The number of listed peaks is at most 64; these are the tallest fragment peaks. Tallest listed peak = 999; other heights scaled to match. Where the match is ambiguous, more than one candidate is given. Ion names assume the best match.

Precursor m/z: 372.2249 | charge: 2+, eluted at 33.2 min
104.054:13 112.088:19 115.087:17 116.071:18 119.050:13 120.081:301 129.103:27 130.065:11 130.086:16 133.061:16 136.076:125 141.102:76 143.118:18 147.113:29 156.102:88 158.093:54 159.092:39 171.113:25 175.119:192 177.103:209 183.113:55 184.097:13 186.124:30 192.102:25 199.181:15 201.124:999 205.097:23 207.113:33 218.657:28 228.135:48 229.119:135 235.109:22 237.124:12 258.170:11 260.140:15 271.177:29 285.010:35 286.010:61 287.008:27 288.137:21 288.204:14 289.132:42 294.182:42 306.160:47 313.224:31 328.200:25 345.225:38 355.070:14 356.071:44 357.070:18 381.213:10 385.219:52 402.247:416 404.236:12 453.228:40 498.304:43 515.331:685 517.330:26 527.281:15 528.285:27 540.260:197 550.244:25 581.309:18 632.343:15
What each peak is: 112.088 immonium R-NH3 | 143.118 LG-CO internal | 158.093 y1-NH3 | 171.113 LG internal | 175.119 y1 | 201.124 a2 | 228.135 LGG internal | 229.119 b2 | 258.170 y5^2 | 271.177 y2-NH3 | 288.204 y2 | 328.200 y3-NH3 | 345.225 y3 | 381.213 b4-H2O | 385.219 y4-NH3 | 402.247 y4 | 498.304 y5-NH3 | 515.331 y5
Peptide call: DILGGLR
Probability correct: 95%
Runners-up: none close
PTMs: none | Monoisotopic mass: 742.4337 Da | Intensity explained: 58% | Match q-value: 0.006 | Observed mass: 742.435 Da

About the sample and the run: Digestion protease: trypsin. Measurements were performed with Q Exactive as the instrument.